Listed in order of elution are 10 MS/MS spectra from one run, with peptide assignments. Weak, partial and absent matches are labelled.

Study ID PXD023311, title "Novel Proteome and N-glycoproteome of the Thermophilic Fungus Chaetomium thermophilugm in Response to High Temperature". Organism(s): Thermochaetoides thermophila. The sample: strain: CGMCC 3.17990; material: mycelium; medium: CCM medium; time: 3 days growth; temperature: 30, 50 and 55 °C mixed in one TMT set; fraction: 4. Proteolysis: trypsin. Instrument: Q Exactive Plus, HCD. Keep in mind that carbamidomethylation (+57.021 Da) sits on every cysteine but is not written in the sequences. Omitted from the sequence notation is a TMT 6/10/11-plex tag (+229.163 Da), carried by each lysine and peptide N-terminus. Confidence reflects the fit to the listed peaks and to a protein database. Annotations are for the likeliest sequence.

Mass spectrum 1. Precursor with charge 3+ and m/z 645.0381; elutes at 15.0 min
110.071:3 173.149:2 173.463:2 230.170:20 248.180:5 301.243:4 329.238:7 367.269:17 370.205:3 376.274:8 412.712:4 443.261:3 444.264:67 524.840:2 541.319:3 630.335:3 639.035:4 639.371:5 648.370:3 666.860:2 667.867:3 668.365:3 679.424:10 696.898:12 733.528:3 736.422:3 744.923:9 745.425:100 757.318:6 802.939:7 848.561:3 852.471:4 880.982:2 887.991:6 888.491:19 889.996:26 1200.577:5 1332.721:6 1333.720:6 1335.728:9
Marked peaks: [(376.274, "y1+"), (733.528, "y2+"), (367.269, "y2++"), (848.561, "y3+"), (524.840, "y5++"), (648.370, "y7++"), (696.898, "y8++"), (745.425, "y9++"), (802.939, "y10++"), (329.238, "b1+"), (444.264, "b2+"), (541.319, "b3+"), (1200.577, "b9+"), (736.422, "y9-H2O++"), (301.243, "a1+"), (639.035, "precursor-H2O+++"), (230.170, "tag ion"), (639.371, "precursor-H2O+++ isotope")]
Rank 1: VDPPSCSLDKK, 0.99
Modified residues: only the fixed ones
Intensity explained: 67%
Bond coverage: 8 of 10

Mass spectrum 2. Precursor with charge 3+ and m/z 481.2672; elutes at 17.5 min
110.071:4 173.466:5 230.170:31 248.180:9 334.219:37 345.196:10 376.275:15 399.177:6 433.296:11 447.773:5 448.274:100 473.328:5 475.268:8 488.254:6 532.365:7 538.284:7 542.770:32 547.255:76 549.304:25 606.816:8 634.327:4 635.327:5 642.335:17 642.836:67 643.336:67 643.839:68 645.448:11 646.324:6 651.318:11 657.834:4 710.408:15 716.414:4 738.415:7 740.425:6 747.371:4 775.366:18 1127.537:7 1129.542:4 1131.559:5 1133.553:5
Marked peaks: [(376.275, "y1+"), (433.296, "y2+"), (532.365, "y3+"), (645.448, "y4+"), (448.274, "y6++"), (549.304, "y8++"), (345.196, "b1+"), (547.255, "b3+"), (646.324, "b4+"), (475.268, "precursor-H2O+++"), (230.170, "tag ion")]
Rank 1: DSDVEIVGK and a sodium ion in place of a proton (+21.982 Da), position not fixed by the fragments, 0.90

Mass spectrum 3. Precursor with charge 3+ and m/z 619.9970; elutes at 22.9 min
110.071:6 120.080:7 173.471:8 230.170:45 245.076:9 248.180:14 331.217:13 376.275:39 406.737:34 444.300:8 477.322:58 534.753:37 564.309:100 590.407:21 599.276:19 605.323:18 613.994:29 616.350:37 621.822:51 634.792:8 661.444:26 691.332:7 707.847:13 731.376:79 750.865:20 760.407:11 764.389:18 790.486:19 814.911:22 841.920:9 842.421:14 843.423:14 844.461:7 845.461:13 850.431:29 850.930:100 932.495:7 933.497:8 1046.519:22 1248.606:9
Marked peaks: [(376.275, "y1+"), (477.322, "y2+"), (590.407, "y3+"), (661.444, "y4+"), (790.486, "y5+"), (564.309, "y8++"), (621.822, "y9++"), (707.847, "y11++"), (764.389, "y12++"), (331.217, "b1+"), (444.300, "b2+"), (616.350, "b4+"), (731.376, "b5+"), (844.461, "b6+"), (613.994, "precursor-H2O+++"), (230.170, "tag ion")]
Rank 1: TIGDDLSDEAITK + a sodium ion in place of a proton (+21.982 Da) (site open), 0.90

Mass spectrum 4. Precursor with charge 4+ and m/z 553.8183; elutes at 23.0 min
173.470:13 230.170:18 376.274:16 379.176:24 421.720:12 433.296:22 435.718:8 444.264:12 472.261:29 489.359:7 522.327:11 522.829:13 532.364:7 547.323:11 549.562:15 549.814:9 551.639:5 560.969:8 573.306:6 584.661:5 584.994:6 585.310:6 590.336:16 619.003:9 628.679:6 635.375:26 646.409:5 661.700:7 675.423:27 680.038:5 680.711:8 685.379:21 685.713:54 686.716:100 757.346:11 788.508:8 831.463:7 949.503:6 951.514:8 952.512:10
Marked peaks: nothing assigned
Rank 1: unknown

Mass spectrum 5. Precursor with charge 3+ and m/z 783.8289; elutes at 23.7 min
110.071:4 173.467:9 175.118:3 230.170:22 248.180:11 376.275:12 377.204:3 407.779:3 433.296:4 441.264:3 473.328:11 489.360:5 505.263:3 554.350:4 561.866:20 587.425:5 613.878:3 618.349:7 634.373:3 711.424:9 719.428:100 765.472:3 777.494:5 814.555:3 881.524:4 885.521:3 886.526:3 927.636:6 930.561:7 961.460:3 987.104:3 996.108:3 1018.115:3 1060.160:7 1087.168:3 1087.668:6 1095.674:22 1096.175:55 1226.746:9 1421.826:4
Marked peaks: [(376.275, "y1+"), (489.360, "y2+"), (765.472, "y4+"), (561.866, "y5++"), (1421.826, "y8+"), (711.424, "y8++"), (881.524, "y11++"), (587.425, "b1+"), (814.555, "b3+"), (407.779, "b3++"), (927.636, "b4+"), (1226.746, "b7+"), (613.878, "b7++"), (930.561, "b10++"), (987.104, "b11++"), (777.494, "precursor-H2O+++"), (634.373, "internal KFE"), (230.170, "tag ion")]
Rank 1: KLNLPSDKFELK as its M+1 isotope, 0.99
Modified residues: only the fixed ones
Intensity explained: 32%
Bond coverage: 7 of 11

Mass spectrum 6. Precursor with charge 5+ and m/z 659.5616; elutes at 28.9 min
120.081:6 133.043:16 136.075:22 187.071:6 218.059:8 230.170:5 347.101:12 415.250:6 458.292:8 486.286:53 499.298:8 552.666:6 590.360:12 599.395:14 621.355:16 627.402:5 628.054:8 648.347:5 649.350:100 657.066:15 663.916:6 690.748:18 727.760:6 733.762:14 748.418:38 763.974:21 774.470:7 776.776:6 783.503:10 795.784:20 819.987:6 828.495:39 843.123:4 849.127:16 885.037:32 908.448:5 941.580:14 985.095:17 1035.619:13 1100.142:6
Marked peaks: [(783.503, "y5+"), (599.395, "y7++"), (663.916, "y8++"), (763.974, "y10++"), (828.495, "y11++"), (552.666, "y11+++"), (885.037, "y12++"), (590.360, "y12+++"), (941.580, "y13++"), (628.054, "y13+++"), (985.095, "y14++"), (657.066, "y14+++"), (1035.619, "y15++"), (690.748, "y15+++"), (1100.142, "y16++"), (733.762, "y16+++"), (776.776, "y17+++"), (795.784, "y18+++"), (849.127, "y19+++"), (415.250, "b3+"), (486.286, "b4+"), (649.350, "b5+"), (748.418, "b6+"), (908.448, "b7+"), (819.987, "y11-NH3++"), (458.292, "a4+"), (621.355, "a5+"), (187.071, "internal GE"), (218.059, "internal CG"), (347.101, "internal CGE"), (133.043, "Imm-C(cam)"), (136.075, "Imm-Y"), (230.170, "tag ion")]
Rank 1: GAGAYVCGEETSLIESLEGKPGKPR as its M+1 isotope, 0.99
Modified residues: only the fixed ones
Intensity explained: 93%
Bond coverage: 16 of 24

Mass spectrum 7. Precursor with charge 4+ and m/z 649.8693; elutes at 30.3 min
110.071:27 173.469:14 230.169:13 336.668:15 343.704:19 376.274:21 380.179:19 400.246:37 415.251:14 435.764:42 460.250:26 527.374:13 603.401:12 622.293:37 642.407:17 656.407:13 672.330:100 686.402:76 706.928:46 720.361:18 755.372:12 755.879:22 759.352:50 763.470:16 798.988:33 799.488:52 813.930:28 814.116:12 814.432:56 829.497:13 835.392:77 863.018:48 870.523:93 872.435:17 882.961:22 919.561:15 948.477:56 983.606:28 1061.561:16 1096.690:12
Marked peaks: [(622.293, "y5+"), (759.352, "y6+"), (380.179, "y6++"), (872.435, "y7+"), (642.407, "b8++"), (706.928, "b9++"), (763.470, "b10++"), (798.988, "b11++"), (863.018, "b12++"), (919.561, "b13++"), (110.071, "Imm-H"), (230.169, "tag ion"), (799.488, "b11++ isotope")]
Rank 1: LVNAALKDEIAQIHAW(+31.99)SAR, 0.35

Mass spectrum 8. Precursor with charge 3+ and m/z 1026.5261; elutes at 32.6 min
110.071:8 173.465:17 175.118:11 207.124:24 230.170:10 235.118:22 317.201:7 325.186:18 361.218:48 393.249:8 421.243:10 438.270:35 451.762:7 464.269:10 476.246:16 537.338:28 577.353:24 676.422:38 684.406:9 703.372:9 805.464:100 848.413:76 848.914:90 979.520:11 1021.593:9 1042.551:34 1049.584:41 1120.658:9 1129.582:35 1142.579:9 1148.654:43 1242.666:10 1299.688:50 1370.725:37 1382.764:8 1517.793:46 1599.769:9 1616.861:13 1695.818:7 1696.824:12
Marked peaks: [(175.118, "y1+"), (361.218, "y3+"), (476.246, "y4+"), (703.372, "y6+"), (979.520, "y8+"), (1142.579, "y9+"), (1695.818, "y14+"), (848.413, "y14++"), (317.201, "b1+"), (464.269, "b2+"), (577.353, "b3+"), (676.422, "b4+"), (805.464, "b5+"), (1049.584, "b7+"), (1148.654, "b8+"), (1382.764, "b10+"), (1021.593, "a7+"), (1120.658, "a8+"), (207.124, "internal PH-CO"), (235.118, "internal PH"), (110.071, "Imm-H"), (230.170, "tag ion"), (848.914, "y14++ isotope"), (1696.824, "y14+ isotope")]
Rank 1: SFLVEPFVPHPPETEYYININ(+0.98)SVR, 0.98
Modified residues: deamidation on N21
Intensity explained: 64%
Bond coverage: 14 of 23

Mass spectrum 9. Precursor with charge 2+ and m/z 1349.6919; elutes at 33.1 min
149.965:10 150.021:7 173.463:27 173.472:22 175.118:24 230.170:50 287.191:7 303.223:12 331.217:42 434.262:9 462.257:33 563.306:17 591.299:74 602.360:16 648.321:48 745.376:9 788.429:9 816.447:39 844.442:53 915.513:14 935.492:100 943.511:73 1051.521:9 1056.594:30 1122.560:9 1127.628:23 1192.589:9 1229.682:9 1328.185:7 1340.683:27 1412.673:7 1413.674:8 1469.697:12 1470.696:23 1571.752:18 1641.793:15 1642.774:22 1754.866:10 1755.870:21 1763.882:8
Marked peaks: [(175.118, "y1+"), (602.360, "y5+"), (788.429, "y7+"), (935.492, "y8+"), (1192.589, "y11+"), (1412.673, "y13+"), (1469.697, "y14+"), (1641.793, "y16+"), (1754.866, "y17+"), (331.217, "b1+"), (462.257, "b2+"), (591.299, "b3+"), (648.321, "b4+"), (745.376, "b5+"), (844.442, "b6+"), (943.511, "b7+"), (1056.594, "b8+"), (1127.628, "b9+"), (303.223, "a1+"), (434.262, "a2+"), (563.306, "a3+"), (816.447, "a6+"), (915.513, "a7+"), (1340.683, "precursor-NH3++"), (230.170, "tag ion"), (1413.674, "y13+ isotope"), (1470.696, "y14+ isotope"), (1755.870, "y17+ isotope")]
Rank 1: TMEGPVVLATGGYAADFGENSLLR as its M+1 isotope, 0.99
Modified residues: only the fixed ones
Intensity explained: 84%
Bond coverage: 16 of 23

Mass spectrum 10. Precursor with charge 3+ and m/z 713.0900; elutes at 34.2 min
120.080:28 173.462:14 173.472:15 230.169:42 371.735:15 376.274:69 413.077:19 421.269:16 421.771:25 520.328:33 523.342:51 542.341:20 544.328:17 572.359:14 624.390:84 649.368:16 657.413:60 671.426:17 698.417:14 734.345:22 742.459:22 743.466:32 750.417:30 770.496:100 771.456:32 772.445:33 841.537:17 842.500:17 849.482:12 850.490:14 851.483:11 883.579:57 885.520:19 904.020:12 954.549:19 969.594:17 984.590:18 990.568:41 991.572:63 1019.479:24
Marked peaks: nothing assigned
Rank 1: unidentified